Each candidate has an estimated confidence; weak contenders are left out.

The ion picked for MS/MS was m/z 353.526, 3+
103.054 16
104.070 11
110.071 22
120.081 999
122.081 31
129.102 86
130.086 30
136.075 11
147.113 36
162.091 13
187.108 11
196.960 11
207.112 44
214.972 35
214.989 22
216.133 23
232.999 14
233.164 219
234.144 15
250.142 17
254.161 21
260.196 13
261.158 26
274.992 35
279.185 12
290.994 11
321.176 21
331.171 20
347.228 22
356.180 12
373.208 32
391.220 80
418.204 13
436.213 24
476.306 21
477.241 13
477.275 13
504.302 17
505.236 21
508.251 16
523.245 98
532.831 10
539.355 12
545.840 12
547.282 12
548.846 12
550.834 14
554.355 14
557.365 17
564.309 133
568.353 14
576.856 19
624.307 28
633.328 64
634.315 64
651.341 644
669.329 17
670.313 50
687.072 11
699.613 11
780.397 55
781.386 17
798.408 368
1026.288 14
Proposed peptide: FLFSSRSSK, 99%
Modified residues: none | Calculated monoisotopic mass: 1057.5556 Da | Explained intensity: 75% | Cleavages seen: 7 of 8 | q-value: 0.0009 | Protein: MOB kinase activator 1A (MOB1A, Q9H8S9) | Taxon: Homo sapiens | Measured neutral mass: 1057.556 Da | Residues the ladder does not order: F1-L2
Annotated peaks:
147.113  y1
234.144  y2
321.176  y3
477.275  y4
564.309  y5
651.341  y6
798.408  y7
261.158  b2
129.102  y1-H2O
130.086  y1-NH3
216.133  y2-H2O
547.282  y5-NH3
633.328  y6-H2O
634.315  y6-NH3
780.397  y7-H2O
781.386  y7-NH3
233.164  a2
331.171  internal-SSR
418.204  internal-SSRS
120.081  imm F
Probable co-eluting peptide: RPHIPISKL/3 at m/z 354.23, with b2 254.161, y2 260.196, y3 347.228, b3 391.220, b4 504.302, y5 557.365

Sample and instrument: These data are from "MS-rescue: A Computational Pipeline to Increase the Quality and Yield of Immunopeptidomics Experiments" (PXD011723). In terms of species, the sample is from Homo sapiens. The workflow contained no protease digestion step. Instrument = Orbitrap Fusion Lumos.